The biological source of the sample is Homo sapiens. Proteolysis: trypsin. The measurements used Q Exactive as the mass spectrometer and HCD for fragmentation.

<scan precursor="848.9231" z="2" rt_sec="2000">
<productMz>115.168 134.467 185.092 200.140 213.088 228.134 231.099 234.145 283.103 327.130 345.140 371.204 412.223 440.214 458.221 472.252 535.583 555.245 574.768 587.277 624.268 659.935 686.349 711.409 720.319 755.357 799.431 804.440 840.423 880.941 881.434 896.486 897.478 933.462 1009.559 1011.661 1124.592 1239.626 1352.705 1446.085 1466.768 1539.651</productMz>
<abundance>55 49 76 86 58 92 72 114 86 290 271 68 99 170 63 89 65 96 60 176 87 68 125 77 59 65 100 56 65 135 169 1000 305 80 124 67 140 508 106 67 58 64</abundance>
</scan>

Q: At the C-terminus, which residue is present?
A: Lysine, symbol K.

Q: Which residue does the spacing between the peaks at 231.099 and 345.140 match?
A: Between the peaks lies a gap of 114.041, matching asparagine (N), for which the residue mass is 114.043.

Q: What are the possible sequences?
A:
* ETNLDS[Formyl]LPLVDTHSK (confidence 0.90)

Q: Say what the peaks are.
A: int NL-CO = 200.14, b2-H2O = 213.09, int NL = 228.13, b2 = 231.10, y2 = 234.15, b3-H2O = 327.13, b3 = 345.14, y3 = 371.20, b4-H2O = 440.21, b4 = 458.22, y4 = 472.25, b5-H2O = 555.25, y5 = 587.28, y6 = 686.35, y7 = 799.43, p-NH3++ = 840.42, y8 = 896.49, y9 = 1009.56, y10 = 1124.59, y11 = 1239.63, y12 = 1352.71, y13 = 1466.77

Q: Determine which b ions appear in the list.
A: b2, b3 and b4.

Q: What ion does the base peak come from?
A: m/z 896.486 is due to y8, that is, the last 8 residues (PLVDTHSK), charge 1+.

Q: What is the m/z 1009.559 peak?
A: m/z 1009.559 represents y9, namely the last 9 residues (LPLVDTHSK), charge 1+.